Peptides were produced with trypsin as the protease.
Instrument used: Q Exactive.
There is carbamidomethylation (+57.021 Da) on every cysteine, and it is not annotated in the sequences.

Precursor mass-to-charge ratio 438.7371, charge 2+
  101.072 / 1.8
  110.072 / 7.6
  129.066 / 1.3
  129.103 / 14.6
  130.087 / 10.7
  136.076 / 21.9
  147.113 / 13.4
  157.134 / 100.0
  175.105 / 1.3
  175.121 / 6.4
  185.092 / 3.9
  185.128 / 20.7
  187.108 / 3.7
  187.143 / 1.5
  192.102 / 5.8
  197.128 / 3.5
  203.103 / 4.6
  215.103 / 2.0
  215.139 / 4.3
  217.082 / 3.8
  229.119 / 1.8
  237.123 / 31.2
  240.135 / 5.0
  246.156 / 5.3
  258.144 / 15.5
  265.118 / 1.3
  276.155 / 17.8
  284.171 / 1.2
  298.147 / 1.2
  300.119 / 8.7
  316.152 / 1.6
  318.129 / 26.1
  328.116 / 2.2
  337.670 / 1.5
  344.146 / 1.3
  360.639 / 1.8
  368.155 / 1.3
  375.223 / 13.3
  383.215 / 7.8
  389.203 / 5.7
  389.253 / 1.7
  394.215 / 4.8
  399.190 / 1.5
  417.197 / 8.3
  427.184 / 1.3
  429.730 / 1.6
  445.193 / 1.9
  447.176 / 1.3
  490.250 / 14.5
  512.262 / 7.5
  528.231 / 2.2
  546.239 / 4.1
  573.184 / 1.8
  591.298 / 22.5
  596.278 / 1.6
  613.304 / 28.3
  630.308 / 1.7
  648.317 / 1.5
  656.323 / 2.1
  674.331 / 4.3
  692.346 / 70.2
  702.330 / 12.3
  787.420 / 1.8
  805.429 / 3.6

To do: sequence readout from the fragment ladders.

With a charge of 2+, the precursor at m/z 438.7371 amounts to 875.460 Da as a neutral molecule.

y series | from C-terminus | start H2O + H+ (19.018):
y1 147.113: +128.095 = K
y2 276.155: +129.042 = E
y3 375.223: +99.068 = V
y4 490.250: +115.027 = D
y5 591.298: +101.048 = T
y6 692.346: +101.048 = T
y7 805.429: +113.083 = L/I
Remaining mass between the last y ion and MH+: 71.04 = A

Peptide: ALTTDVEK | calculated mass: 875.460 Da. Telling L from I takes more than these masses.

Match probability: 0.99
Interpreted peaks: 129.103 y1-18, 130.087 y1-17, 147.113 y1, 157.134 a2, 185.092 int. TT-18, 185.128 b2, 187.108 int. DV-28, 187.143 int. LT-28, 197.128 int. LT-18, 203.103 int. TT, 215.103 int. DV, 215.139 int. LT, 217.082 int. TD, 229.119 int. VE, 258.144 y2-18, 276.155 y2, 300.119 int. TTD-18, 316.152 int. TDV, 318.129 int. TTD, 337.670 y6-18^2+, 344.146 int. DVE, 375.223 y3, 394.215 y7-18^2+, 417.197 int. TTDV, 429.730 parent-18^2+, 445.193 int. TDVE, 490.250 y4, 591.298 y5, 674.331 y6-18, 692.346 y6, 787.420 y7-18, 805.429 y7